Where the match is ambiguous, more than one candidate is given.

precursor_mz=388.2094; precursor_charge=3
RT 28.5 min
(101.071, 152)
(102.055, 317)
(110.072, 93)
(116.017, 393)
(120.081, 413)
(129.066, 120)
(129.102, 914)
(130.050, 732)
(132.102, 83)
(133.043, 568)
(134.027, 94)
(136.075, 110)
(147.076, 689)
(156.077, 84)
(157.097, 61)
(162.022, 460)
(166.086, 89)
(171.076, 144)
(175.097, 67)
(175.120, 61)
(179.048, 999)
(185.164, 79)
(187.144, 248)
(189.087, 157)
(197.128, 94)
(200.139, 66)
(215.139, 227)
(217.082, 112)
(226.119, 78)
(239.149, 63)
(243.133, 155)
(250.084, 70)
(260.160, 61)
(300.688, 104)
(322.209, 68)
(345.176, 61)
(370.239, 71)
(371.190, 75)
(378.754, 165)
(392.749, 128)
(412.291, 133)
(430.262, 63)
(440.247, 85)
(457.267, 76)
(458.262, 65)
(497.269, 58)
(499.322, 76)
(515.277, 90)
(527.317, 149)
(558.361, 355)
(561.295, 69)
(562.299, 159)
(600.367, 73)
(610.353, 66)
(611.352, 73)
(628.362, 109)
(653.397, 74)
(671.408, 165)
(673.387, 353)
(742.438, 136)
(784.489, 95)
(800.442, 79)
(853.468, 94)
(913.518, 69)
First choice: KAKTLEIEAC(+57.02)
Est. probability: 0.99
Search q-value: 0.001 | Source protein: Neurofilament light polypeptide (NEFL, P07196) | Location: 313-322 | Neutral mass: 1161.606 Da | Cleavage: one end was not made by the enzyme
Peak identities: 179.048 [y(1)] | 250.084 [y(2)] | 200.139 [b(2)] | 671.408 [b(6)] | 784.489 [b(7)] | 392.749 [b(7)^2] | 457.267 [b(8)^2] | 653.397 [b(6)-18] | 102.055 [Imm-E] | 133.043 [Imm-C(cam)]

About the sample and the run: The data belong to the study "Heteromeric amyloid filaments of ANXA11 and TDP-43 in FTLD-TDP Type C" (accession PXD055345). The biological material was derived from Homo sapiens. Peptides were generated by digestion with chymotrypsin. The spectra come from Q Exactive Plus, and fragmentation was by HCD.